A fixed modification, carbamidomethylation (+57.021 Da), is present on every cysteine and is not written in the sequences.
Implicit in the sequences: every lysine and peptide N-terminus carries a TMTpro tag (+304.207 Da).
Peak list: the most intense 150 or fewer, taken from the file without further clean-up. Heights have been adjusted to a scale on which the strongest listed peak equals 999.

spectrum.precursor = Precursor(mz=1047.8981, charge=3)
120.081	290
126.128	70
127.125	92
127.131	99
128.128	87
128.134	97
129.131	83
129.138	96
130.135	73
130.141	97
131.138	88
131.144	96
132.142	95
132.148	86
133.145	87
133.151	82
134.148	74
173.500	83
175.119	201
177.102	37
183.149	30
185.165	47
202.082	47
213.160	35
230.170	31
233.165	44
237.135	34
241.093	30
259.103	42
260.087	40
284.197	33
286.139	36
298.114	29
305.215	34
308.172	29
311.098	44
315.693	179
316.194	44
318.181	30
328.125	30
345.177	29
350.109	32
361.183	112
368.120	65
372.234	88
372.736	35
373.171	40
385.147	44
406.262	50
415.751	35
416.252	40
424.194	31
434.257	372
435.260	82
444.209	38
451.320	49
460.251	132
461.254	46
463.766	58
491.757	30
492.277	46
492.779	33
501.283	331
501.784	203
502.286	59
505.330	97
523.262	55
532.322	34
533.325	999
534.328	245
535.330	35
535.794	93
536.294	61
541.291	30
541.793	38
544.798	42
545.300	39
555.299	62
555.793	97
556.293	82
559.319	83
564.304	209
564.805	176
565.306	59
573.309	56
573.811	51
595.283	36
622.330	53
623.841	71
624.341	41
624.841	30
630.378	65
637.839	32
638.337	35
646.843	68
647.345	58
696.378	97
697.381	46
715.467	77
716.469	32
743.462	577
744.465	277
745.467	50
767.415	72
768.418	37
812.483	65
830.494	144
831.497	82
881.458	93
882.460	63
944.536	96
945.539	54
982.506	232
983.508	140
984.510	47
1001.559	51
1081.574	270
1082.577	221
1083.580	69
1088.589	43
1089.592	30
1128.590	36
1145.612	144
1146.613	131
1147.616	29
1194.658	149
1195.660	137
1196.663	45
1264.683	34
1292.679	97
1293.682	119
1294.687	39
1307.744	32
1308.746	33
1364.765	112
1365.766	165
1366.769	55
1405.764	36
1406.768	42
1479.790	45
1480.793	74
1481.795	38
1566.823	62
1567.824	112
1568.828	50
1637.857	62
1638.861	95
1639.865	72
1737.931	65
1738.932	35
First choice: EVPISNGSGFIVASDGLIVTNAHVVADR (near certain)
Modified residues: only the fixed ones
Chemical formula: C132[13C]7H226N36[15N]2O44
Calculated monoisotopic mass: 3140.6791 Da
Mass error: -2.1 ppm
Explained intensity: 74%
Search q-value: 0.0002
Residues whose order the peaks leave open: A26-D27
Peak annotations: 533.325 b2; 743.462 b4; 434.257 b1; 120.081 imm. F; 744.465 b4+i; 1081.574 y10; 534.328 b2+i; 982.506 y9; 1082.577 y10+i; 175.119 y1; 1365.766 y13+i; 1194.658 y11; 1145.612 b9; 830.494 b5; 983.508 y9+i; 1195.660 y11+i; 460.251 y4; 1146.613 b9+i; 1293.682 b10+i; 361.183 y3; 1364.765 y13; 1567.824 y15+i; 127.131 reporter; 130.141 reporter; 505.330 a2; 696.378 y6; 1292.679 b10; 128.134 reporter; 131.144 reporter; 944.536 b6; 129.138 reporter; 1638.861 y16+i; 132.142 reporter; 881.458 y8; 127.125 reporter; 131.138 reporter; 133.145 reporter; 128.128 reporter; 132.148 reporter; 129.131 reporter; 559.319 y5; 133.151 reporter; 435.260 b1+i; 831.497 b5+i; 715.467 a4; 134.148 reporter; 1480.793 y14+i; 130.135 reporter; 767.415 y7; 1639.865 y16+2i; 126.128 reporter; 1083.580 y10+2i; 630.378 b3; 812.483 b5-H2O; 882.460 y8+i; 1637.857 y16; 1566.823 y15; 1366.769 y13+2i; 945.539 b6+i; 1001.559 b7; 406.262 a1; 745.467 b4+2i; 1568.828 y15+2i; 185.165 internal IV-CO; 202.082 internal SN; 984.510 y9+2i; 461.254 y4+i; 697.381 y6+i; 1196.663 y11+2i; 1479.790 y14; 1088.589 b8; 259.103 internal SNG; 1406.768 b11+i; 373.171 internal VASD; 260.087 internal SDG; 1294.687 b10+2i; 541.793 y10^2+i; 1481.795 y14+2i; 768.418 y7+i; 1405.764 b11; 286.139 internal DGL; 1128.590 b9-NH3; 535.330 b2+2i; 213.160 internal IV; 305.215 intact tag; 1264.683 a10; 237.135 internal HV; 1308.746 y12+i; 284.197 internal IVA; 1307.744 y12; 716.469 a4+i; 424.194 internal TNAH; 241.093 internal SNG-H2O; 541.291 y10^2; 1089.592 b8+i; 318.181 internal GFI; 491.757 y9^2; 308.172 internal AHV; 1147.616 b9+2i

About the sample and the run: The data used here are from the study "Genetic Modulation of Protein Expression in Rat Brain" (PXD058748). This sample is of Rattus norvegicus origin. Sample details: material: whole brain. Digest: trypsin. How were the spectra acquired? On Orbitrap Fusion, using HCD.